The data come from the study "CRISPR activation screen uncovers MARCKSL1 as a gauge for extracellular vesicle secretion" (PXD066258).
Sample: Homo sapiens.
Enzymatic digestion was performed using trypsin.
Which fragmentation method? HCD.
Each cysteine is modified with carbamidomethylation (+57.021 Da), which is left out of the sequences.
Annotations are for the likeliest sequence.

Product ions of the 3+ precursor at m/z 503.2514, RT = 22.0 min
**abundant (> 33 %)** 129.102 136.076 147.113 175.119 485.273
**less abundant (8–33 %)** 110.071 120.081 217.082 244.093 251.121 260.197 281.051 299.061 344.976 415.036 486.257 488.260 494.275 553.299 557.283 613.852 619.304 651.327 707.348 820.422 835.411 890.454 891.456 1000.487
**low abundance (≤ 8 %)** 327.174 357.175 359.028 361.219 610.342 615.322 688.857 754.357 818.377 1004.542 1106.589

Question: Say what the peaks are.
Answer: 147.113: y1 | 260.197: y2 | 557.283: y4 | 1000.487: y8 | 615.322: y10++ | 688.857: y11++ | 129.102: y1-H2O | 327.174: y5-NH3++ | 251.121: a2 | 110.071: imm H | 120.081: imm F

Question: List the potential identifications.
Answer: MFTKNDTLHCLK (firm)

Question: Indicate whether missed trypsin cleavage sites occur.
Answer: The missed-cleavage count is 1, with no cut after K4.

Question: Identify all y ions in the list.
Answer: y1, y2, y4, y8, y10 and y11.

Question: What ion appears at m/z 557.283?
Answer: At m/z 557.283: y4, corresponding to the last 4 residues (HCLK), charge 1+.

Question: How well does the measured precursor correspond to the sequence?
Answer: The error is 0.0 ppm, given a calculated m/z of 503.2514.